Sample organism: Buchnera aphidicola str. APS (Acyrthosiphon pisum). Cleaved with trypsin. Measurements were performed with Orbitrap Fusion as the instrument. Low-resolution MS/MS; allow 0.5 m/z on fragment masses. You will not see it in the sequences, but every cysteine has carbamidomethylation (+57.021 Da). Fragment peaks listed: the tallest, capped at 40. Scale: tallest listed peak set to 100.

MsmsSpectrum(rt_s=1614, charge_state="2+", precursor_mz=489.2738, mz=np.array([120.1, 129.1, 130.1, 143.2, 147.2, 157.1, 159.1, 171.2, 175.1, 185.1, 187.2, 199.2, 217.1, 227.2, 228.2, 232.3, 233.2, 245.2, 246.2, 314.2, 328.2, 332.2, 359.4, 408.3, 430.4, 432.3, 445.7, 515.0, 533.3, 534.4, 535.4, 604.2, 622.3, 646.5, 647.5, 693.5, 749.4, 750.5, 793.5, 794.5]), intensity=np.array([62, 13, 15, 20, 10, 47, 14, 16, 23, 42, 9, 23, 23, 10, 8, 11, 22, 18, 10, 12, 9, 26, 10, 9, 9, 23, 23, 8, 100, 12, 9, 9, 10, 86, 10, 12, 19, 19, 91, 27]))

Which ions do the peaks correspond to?
175.1 is y1 +R, 432.3 is y4 +SGI, 533.3 is y5 +T, 646.5 is y6 +I, 793.5 is y7 +F, 185.1 is b2 +SP, 332.2 is b3 +F, 314.2 is b3-H2O, 157.1 is a2, 120.1 is Imm-F, 534.4 is y5 M+1, 647.5 is y6 M+1, 794.5 is y7 M+1

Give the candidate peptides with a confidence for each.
{"SPFITSGIR": "near certain, 99%"}

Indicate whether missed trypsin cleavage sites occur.
There are none.

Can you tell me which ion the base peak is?
m/z 533.3 corresponds to y5, i.e. the last 5 residues (TSGIR), charge 1+.